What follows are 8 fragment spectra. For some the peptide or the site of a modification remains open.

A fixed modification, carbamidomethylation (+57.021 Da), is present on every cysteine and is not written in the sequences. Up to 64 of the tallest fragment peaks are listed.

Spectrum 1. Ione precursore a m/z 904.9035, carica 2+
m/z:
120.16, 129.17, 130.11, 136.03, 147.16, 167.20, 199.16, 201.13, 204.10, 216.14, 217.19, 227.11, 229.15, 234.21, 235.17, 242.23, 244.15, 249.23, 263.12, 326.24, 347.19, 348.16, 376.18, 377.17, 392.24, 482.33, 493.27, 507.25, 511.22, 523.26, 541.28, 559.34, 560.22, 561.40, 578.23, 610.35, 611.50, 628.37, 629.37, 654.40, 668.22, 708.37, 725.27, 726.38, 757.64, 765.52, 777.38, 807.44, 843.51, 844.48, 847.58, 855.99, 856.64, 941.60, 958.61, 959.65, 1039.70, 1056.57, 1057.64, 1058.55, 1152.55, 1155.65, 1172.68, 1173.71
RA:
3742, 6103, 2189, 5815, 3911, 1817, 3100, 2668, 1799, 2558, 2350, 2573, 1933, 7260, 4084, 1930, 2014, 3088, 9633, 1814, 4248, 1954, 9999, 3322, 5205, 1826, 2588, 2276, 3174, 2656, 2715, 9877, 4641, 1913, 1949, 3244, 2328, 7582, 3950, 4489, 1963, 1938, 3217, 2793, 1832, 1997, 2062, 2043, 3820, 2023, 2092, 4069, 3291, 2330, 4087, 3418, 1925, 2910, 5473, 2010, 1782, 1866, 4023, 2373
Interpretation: FDLYDVDSKS(ph)PDLSK
Certainty: 0.98
Share of listed intensity explained: 60%
Protein match: Copine-5 (CPNE5, Q9HCH3)
Annotation:
| m/z | ion |
|---|---|
| 129.17 | y1-18 |
| 136.03 | immonium Y |
| 147.16 | y1 |
| 216.14 | y2-18 |
| 234.21 | y2 |
| 263.12 | b2 |
| 347.19 | y3 |
| 376.18 | b3 |
| 377.17 | b3 isotope |
| 541.28 | y5-18 |
| 559.34 | y5 |
| 560.22 | y5 isotope |
| 578.23 | y10(2+) |
| 628.37 | y6-98 |
| 629.37 | y6-98 isotope |
| 654.40 | b5 |
| 708.37 | y6-18 or y12-18(2+) |
| 726.38 | y6 |
| 843.51 | y8-98 |
| 844.48 | y8-98 isotope |
| 855.99 | precursor-98(2+) |
| 941.60 | y8 |
| 958.61 | y9-98 |
| 1056.57 | y9 |
| 1057.64 | y10-98 |
| 1058.55 | y10-98 isotope |
| 1152.55 | b10-98 |
| 1155.65 | y10 |
| 1172.68 | y11-98 |
| 1173.71 | y11-98 isotope |

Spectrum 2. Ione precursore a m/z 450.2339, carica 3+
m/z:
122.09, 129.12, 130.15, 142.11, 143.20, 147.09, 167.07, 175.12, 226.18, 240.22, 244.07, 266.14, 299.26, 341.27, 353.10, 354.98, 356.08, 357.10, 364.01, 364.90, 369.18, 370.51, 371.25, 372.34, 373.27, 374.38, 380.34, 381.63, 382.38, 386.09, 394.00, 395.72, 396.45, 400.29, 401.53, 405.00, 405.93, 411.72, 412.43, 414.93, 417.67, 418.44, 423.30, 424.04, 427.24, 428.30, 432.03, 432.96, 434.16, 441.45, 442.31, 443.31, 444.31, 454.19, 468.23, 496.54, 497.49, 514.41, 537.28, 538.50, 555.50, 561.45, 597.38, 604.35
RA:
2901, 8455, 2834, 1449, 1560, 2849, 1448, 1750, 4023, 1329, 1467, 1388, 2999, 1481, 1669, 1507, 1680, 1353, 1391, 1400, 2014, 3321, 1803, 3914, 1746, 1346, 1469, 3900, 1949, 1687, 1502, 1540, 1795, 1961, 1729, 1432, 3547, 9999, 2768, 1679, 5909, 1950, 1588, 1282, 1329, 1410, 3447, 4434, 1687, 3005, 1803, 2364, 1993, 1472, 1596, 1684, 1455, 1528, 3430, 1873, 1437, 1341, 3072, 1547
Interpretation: EEKPAVT(ph)AAPKK
Certainty: 0.99
Share of listed intensity explained: 20%
Protein match: Alpha-crystallin B chain (CRYAB, P02511)
Annotation:
| m/z | ion |
|---|---|
| 129.12 | y1-18 |
| 147.09 | y1 |
| 372.34 | y3 |
| 417.67 | precursor-98(3+) |
| 432.96 | y9-98(2+) or y8(2+) |
| 443.31 | y4 |
| 514.41 | y5 |

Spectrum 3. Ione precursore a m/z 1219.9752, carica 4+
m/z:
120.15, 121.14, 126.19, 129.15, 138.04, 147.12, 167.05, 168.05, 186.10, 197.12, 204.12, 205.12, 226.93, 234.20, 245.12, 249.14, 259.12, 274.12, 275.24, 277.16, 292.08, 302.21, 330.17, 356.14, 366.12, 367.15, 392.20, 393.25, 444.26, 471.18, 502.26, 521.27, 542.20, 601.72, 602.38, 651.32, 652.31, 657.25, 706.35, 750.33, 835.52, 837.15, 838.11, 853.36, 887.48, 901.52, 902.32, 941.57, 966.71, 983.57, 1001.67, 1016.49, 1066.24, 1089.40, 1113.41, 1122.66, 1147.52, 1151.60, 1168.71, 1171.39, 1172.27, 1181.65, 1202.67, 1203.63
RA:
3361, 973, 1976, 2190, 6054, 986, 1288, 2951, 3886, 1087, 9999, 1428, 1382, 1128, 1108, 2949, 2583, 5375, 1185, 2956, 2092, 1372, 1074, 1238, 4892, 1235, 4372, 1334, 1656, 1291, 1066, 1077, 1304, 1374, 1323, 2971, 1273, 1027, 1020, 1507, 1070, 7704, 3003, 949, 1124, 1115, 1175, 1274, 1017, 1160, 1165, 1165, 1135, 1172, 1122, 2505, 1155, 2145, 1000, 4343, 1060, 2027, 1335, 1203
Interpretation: no peptide assigned

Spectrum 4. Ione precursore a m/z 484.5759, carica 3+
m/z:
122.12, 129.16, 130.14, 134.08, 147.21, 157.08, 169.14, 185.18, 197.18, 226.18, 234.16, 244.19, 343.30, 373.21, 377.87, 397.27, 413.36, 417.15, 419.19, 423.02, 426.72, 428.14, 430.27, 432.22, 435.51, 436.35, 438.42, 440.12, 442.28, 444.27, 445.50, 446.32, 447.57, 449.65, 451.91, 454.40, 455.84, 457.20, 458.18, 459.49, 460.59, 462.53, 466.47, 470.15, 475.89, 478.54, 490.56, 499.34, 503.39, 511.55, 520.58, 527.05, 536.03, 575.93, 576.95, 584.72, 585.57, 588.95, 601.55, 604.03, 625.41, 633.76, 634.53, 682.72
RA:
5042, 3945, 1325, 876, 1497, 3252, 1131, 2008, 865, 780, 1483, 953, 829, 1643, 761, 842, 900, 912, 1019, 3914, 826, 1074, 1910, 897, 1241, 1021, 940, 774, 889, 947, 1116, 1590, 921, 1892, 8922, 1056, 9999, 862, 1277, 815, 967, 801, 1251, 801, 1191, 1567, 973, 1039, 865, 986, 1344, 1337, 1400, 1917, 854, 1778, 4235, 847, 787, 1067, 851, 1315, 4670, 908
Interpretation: SPVEEKGKS(ph)PVSK
Certainty: 0.99
Share of listed intensity explained: 38%
Protein match: Neurofilament medium polypeptide (NEFM, P07197)
Annotation:
| m/z | ion |
|---|---|
| 129.16 | y1-18 |
| 147.21 | y1 |
| 157.08 | a2 |
| 185.18 | b2 |
| 234.16 | y2 |
| 413.36 | b4 or y4-17 |
| 430.27 | y4 |
| 451.91 | precursor-98(3+) |
| 455.84 | y8(2+) or y12(3+) |
| 499.34 | y5-98 |
| 520.58 | y9(2+) |
| 634.53 | y11(2+) |

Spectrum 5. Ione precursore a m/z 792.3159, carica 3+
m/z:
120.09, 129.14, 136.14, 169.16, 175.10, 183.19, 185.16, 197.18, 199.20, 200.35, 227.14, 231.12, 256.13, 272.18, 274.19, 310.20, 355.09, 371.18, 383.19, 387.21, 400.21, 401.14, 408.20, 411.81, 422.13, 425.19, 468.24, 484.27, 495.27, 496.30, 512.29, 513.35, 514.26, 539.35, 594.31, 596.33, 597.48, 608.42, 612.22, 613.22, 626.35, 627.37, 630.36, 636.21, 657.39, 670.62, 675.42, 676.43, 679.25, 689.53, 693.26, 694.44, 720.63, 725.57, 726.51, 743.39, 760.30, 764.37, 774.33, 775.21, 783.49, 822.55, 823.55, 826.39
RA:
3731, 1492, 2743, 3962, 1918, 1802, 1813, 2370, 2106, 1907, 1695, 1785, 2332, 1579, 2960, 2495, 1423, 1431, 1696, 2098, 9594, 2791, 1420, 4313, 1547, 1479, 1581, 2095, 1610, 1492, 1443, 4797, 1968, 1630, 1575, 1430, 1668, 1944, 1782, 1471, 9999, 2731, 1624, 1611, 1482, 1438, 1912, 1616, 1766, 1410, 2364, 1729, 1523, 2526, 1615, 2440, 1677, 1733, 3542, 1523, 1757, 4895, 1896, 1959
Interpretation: DSALQDT(ph)DDS(ph)DDDPVLIPGAR
Certainty: 0.90
Not ruled out: DS(ph)ALQDTDDS(ph)DDDPVLIPGAR, probability 0.10
Share of listed intensity explained: 41%
Protein match: DDB1- and CUL4-associated factor 6 (DCAF6, Q58WW2)
Annotation, assuming the first:
| m/z | ion |
|---|---|
| 175.10 | y1 |
| 256.13 | b3-18 |
| 274.19 | b3 |
| 383.19 | y4-17 |
| 387.21 | b4 |
| 400.21 | y4 |
| 401.14 | y4 isotope |
| 411.81 | y8(2+) |
| 513.35 | y5 |
| 514.26 | y5 isotope |
| 608.42 | y6-18 |
| 626.35 | y6 |
| 627.37 | y6 isotope |
| 630.36 | b6 |
| 725.57 | y7 or y13(2+) |
| 822.55 | y8 |
| 823.55 | y8 isotope |

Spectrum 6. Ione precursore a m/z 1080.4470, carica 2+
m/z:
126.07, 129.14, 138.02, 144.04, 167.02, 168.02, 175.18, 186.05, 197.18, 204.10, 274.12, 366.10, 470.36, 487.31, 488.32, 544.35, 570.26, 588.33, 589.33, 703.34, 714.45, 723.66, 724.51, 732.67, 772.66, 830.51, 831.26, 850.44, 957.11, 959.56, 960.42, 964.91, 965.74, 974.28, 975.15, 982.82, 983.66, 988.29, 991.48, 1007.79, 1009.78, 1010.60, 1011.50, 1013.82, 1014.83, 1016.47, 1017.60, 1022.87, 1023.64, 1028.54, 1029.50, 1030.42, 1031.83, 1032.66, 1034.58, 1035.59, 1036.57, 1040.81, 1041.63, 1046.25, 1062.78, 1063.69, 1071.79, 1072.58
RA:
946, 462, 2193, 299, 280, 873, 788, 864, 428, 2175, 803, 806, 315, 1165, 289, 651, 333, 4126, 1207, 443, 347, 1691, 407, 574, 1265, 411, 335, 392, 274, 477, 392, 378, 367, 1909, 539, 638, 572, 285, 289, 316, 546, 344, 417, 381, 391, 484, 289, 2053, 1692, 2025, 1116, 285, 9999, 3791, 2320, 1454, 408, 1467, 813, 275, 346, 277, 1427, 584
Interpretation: DSGLEDGRES(ph)PSFDTPSQR
Certainty: 0.90
Not ruled out: DSGLEDGRESPS(ph)FDTPSQR, probability 0.10
Share of listed intensity explained: 52%
Protein match: Sodium-driven chloride bicarbonate exchanger (SLC4A10, Q6U841)
Annotation, assuming the first:
| m/z | ion |
|---|---|
| 470.36 | y4-17 |
| 487.31 | y4 |
| 488.32 | y4 isotope |
| 570.26 | y5-18 |
| 588.33 | y5 |
| 703.34 | y6 |
| 723.66 | y13-98(2+) |
| 772.66 | y13(2+) |
| 830.51 | b8 |
| 850.44 | y7 |
| 959.56 | b9 |
| 974.28 | y18-98(2+) |
| 1016.47 | y9-18 |
| 1022.87 | y18(2+) |
| 1028.54 | b10-98 |
| 1029.50 | b10-98 isotope |
| 1031.83 | precursor-98(2+) |
| 1034.58 | y9 |
| 1035.59 | y9 isotope |
| 1071.79 | precursor-18(2+) |

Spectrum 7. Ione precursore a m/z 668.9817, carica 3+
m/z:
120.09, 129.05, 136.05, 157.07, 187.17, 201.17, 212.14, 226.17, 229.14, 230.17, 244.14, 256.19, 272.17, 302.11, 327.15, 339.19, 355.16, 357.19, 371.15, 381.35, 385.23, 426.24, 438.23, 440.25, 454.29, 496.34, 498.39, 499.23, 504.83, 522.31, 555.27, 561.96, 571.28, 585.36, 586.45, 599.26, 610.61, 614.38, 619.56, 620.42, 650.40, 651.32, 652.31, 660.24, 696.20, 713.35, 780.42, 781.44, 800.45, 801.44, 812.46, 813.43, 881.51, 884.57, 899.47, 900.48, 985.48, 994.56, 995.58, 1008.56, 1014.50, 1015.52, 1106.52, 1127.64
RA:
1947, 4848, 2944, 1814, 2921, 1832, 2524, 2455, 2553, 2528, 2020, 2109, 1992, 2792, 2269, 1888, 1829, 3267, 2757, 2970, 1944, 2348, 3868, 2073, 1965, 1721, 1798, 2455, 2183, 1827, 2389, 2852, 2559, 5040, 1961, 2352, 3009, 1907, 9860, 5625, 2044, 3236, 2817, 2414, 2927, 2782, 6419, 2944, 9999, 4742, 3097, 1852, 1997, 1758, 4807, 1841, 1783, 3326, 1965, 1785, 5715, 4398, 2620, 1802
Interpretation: LGDVS(ph)PTQIDVSQFGSFK
Certainty: 0.90
Not ruled out: LGDVSPT(ph)QIDVSQFGSFK, probability 0.05
Share of listed intensity explained: 42%
Protein match: Microtubule-associated protein 1B (MAP1B, P46821)
Annotation, assuming the first:
| m/z | ion |
|---|---|
| 120.09 | immonium F |
| 129.05 | y1-18 |
| 357.19 | y6(2+) or a4 |
| 381.35 | y3 |
| 385.23 | b4 |
| 438.23 | y4 |
| 454.29 | b5-98 |
| 496.34 | b9(2+) |
| 504.83 | b10-98(2+) |
| 585.36 | y5 |
| 586.45 | y5 isotope |
| 713.35 | y6 |
| 780.42 | b8-98 |
| 781.44 | b8-98 isotope |
| 800.45 | y7 |
| 801.44 | y7 isotope |
| 899.47 | y8 |
| 900.48 | y8 isotope |
| 1014.50 | y9 |
| 1015.52 | y9 isotope |
| 1106.52 | b10 |
| 1127.64 | y10 |

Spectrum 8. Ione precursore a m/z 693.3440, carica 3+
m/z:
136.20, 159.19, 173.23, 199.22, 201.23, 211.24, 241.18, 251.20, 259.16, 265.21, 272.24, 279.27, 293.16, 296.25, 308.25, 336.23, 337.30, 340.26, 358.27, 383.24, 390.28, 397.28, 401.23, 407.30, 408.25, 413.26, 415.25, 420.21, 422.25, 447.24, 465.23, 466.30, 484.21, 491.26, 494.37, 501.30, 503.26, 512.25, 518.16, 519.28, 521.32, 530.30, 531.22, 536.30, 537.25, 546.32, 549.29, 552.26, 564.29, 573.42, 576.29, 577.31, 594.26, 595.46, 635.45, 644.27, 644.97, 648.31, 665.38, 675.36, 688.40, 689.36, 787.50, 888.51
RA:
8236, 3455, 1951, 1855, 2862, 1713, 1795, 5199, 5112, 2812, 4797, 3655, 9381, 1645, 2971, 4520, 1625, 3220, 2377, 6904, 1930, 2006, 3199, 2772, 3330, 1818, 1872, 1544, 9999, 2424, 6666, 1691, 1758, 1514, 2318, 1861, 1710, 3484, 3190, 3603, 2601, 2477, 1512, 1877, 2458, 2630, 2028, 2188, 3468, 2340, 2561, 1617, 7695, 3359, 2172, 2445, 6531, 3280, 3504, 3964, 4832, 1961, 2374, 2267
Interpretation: unidentified

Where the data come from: The sample comes from Homo sapiens. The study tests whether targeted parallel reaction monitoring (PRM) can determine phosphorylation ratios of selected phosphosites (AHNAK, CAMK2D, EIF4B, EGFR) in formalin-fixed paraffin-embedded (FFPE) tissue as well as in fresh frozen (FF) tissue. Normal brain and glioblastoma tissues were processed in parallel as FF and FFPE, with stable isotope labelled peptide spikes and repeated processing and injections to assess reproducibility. What were the spectra measured on? Orbitrap Fusion Lumos. Fragment m/z values are accurate only to about 0.5.